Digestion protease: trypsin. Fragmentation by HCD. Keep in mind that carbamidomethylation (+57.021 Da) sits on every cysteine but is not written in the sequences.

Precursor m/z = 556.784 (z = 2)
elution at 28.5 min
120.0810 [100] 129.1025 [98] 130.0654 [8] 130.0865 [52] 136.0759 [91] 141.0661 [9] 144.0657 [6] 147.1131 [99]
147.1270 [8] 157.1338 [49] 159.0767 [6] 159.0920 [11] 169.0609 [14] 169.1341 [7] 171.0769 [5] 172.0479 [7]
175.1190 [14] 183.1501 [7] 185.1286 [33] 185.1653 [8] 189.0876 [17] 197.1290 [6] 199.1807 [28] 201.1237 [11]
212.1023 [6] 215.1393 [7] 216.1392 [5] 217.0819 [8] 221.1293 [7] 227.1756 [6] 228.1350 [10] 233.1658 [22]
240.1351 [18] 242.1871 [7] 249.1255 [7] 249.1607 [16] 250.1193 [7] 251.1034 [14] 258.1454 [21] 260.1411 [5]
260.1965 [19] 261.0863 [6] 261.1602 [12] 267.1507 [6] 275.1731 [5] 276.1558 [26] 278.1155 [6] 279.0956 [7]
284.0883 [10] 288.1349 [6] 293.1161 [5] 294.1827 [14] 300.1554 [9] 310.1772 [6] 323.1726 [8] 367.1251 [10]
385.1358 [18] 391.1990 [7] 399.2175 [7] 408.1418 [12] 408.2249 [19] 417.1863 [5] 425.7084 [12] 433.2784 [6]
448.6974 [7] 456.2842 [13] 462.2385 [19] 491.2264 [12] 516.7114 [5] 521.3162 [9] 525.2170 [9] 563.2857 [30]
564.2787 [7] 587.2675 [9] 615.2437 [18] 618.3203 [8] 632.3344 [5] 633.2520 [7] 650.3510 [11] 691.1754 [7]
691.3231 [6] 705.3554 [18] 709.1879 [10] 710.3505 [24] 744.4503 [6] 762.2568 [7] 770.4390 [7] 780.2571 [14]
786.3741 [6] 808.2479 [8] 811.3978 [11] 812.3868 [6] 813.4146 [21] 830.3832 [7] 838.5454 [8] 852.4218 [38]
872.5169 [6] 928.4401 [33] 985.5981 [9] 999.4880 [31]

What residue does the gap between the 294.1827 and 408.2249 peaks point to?
The gap is 114.0422, which matches asparagine (N), residue mass 114.0429.

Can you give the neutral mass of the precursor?
(m/z − 1.00728) × 2 = 1111.553 Da.

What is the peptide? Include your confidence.
LADYELNFK (almost certain)

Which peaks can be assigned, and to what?
120.0810 = imm F, 129.1025 = y1-H2O+, 130.0865 = y1-NH3+, 136.0759 = imm Y, 147.1131 = y1+, 157.1338 = a2+, 185.1286 = b2+, 261.1602 = y4++, 294.1827 = y2+, 300.1554 = b3+, 391.1990 = y3-NH3+, 408.1418 = int. DYE, 408.2249 = y3+, 521.3162 = y4+, 632.3344 = y5-H2O+, 650.3510 = y5+, 705.3554 = b6+, 813.4146 = y6+, 928.4401 = y7+, 999.4880 = y8+

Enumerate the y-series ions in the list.
y1, y2, y3, y4, y5, y6, y7 and y8.